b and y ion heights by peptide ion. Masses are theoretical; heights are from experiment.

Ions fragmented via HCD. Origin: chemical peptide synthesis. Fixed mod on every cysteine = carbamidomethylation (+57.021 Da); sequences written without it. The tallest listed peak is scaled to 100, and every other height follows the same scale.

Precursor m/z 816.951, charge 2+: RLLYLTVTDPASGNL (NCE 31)
<peaks>
1501.801 (1) <b14>
1387.758 (10) <b13>
1330.737 (8) <b12>
1243.704 (23) <b11>
1172.667 (1) <b10>
1075.615 (100) <b9>
974.479 (1) <y10>
960.588 (18) <b8>
873.431 (1) <y9>
859.540 (26) <b7>
774.363 (2) <y8>
760.472 (18) <b6>
751.404 (1) <b14++>
694.383 (1) <b13++>
673.315 (5) <y7>
665.872 (2) <b12++>
659.424 (22) <b5>
622.356 (3) <b11++>
586.837 (18) <b10++>
558.288 (41) <y6>
546.340 (10) <b4>
538.311 (3) <b9++>
480.797 (2) <b8++>
461.235 (1) <y5>
430.274 (2) <b7++>
390.198 (10) <y4>
383.277 (8) <b3>
303.166 (4) <y3>
270.192 (2) <b2>
246.145 (14) <y2>
132.102 (2) <y1>
</peaks>

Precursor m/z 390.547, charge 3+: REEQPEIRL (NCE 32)
<peaks>
769.348 (1) <b6>
627.382 (89) <y5>
543.252 (57) <b4>
530.330 (65) <y4>
415.194 (100) <b3>
401.287 (97) <y3>
314.195 (25) <y5++>
288.203 (54) <y2>
286.151 (44) <b2>
132.102 (3) <y1>
</peaks>

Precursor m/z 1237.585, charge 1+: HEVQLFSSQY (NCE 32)
<peaks>
1056.511 (17) <b9>
971.483 (2) <y8>
928.452 (13) <b8>
872.415 (4) <y7>
841.420 (22) <b7>
754.388 (63) <b6>
744.356 (4) <y6>
631.272 (5) <y5>
607.320 (96) <b5>
494.236 (100) <b4>
484.204 (2) <y4>
397.172 (3) <y3>
366.177 (58) <b3>
310.140 (4) <y2>
267.109 (82) <b2>
</peaks>

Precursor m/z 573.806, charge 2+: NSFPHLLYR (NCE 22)
<peaks>
972.494 (5) <b8>
945.531 (11) <y7>
809.430 (2) <b7>
798.462 (100) <y6>
701.409 (5) <y5>
696.346 (2) <b6>
583.262 (2) <b5>
564.350 (6) <y4>
516.785 (9) <y8++>
473.269 (33) <y7++>
451.266 (5) <y3>
399.735 (32) <y6++>
351.208 (5) <y5++>
349.151 (32) <b3>
338.182 (7) <y2>
202.082 (14) <b2>
175.119 (3) <y1>
</peaks>

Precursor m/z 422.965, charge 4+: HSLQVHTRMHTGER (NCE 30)
<peaks>
730.330 (6) <y6>
676.336 (47) <y11++>
612.307 (34) <y10++>
599.290 (43) <y5>
562.773 (100) <y9++>
517.932 (7) <y13+++>
494.243 (73) <y8++>
488.921 (5) <y12+++>
466.241 (35) <b4>
462.231 (34) <y4>
443.719 (5) <y7++>
409.877 (4) <b10+++>
375.517 (16) <y9+++>
361.183 (31) <y3>
338.182 (14) <b3>
233.624 (3) <b4++>
231.619 (4) <y4++>
225.098 (34) <b2>
181.095 (3) <y3++>
175.119 (42) <y1>
</peaks>

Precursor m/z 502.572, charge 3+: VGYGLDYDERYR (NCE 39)
<peaks>
1186.549 (2) <y9>
1168.527 (1) <b10>
1129.527 (1) <y8>
1016.443 (3) <y7>
1012.426 (2) <b9>
901.416 (3) <y6>
738.353 (3) <y5>
703.820 (61) <y11++>
675.310 (24) <y10++>
666.299 (1) <b11++>
623.326 (12) <y4>
593.778 (65) <y9++>
584.767 (2) <b10++>
565.267 (12) <y8++>
508.725 (15) <y7++>
494.283 (7) <y3>
451.212 (87) <y6++>
377.182 (1) <b4>
369.680 (6) <y5++>
338.182 (18) <y2>
312.167 (100) <y4++>
247.645 (13) <y3++>
175.119 (26) <y1>
157.097 (17) <b2>
</peaks>

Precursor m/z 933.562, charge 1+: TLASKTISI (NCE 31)
<peaks>
802.467 (23) <b8>
719.430 (12) <y7>
715.435 (49) <b7>
648.393 (17) <y6>
602.351 (100) <b6>
561.361 (18) <y5>
501.303 (48) <b5>
373.208 (29) <b4>
286.176 (32) <b3>
219.134 (3) <y2>
215.139 (44) <b2>
</peaks>

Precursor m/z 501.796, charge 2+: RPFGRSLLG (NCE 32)
<peaks>
846.483 (100) <y8>
814.468 (1) <b7>
749.430 (15) <y7>
602.362 (7) <y6>
545.341 (1) <y5>
464.280 (25) <b8++>
458.251 (4) <b4>
423.745 (29) <y8++>
407.738 (13) <b7++>
351.196 (13) <b6++>
307.680 (15) <b5++>
254.161 (2) <b2>
189.123 (22) <y2>
</peaks>

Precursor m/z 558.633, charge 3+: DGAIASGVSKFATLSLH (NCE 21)
<peaks>
1033.531 (1) <b11>
886.463 (2) <b10>
788.430 (2) <y7>
751.422 (7) <y15++>
715.904 (49) <y14++>
671.336 (1) <b8>
659.854 (66) <b14++>
659.362 (100) <y13++>
641.362 (4) <y6>
623.843 (29) <y12++>
603.312 (1) <b13++>
580.327 (12) <y11++>
570.325 (8) <y5>
552.788 (2) <b12++>
551.816 (2) <y10++>
517.269 (2) <b11++>
515.246 (2) <b6>
502.282 (2) <y9++>
469.277 (2) <y4>
458.766 (1) <y8++>
443.735 (2) <b10++>
428.214 (6) <b5>
394.719 (1) <y7++>
357.177 (18) <b4>
356.193 (2) <y3>
321.184 (1) <y6++>
285.666 (1) <y5++>
269.161 (1) <y2>
244.093 (36) <b3>
173.056 (12) <b2>
156.077 (5) <y1>
</peaks>

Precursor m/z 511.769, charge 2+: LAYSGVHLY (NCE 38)
<peaks>
909.446 (16) <y8>
838.409 (26) <y7>
728.373 (10) <b7>
675.346 (37) <y6>
591.314 (1) <b6>
588.314 (17) <y5>
531.293 (5) <y4>
435.224 (1) <b4>
432.224 (100) <y3>
419.708 (1) <y7++>
364.690 (1) <b7++>
348.192 (3) <b3>
338.177 (1) <y6++>
295.165 (14) <y2>
185.128 (62) <b2>
182.081 (7) <y1>
</peaks>

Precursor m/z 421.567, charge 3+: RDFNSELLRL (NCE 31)
<peaks>
643.414 (28) <y5>
620.279 (32) <b5>
533.247 (46) <b4>
514.371 (100) <y4>
419.204 (31) <b3>
401.287 (94) <y3>
288.203 (38) <y2>
272.135 (38) <b2>
132.102 (25) <y1>
</peaks>

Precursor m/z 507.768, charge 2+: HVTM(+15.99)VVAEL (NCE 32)
<peaks>
883.434 (14) <b8>
754.392 (32) <b7>
683.354 (37) <b6>
584.286 (100) <b5>
485.218 (47) <b4>
377.699 (3) <b7++>
342.181 (16) <b6++>
338.182 (8) <b3>
332.182 (3) <y3>
292.647 (10) <b5++>
261.145 (5) <y2>
243.112 (9) <b4++>
237.135 (19) <b2>
132.102 (36) <y1>
</peaks>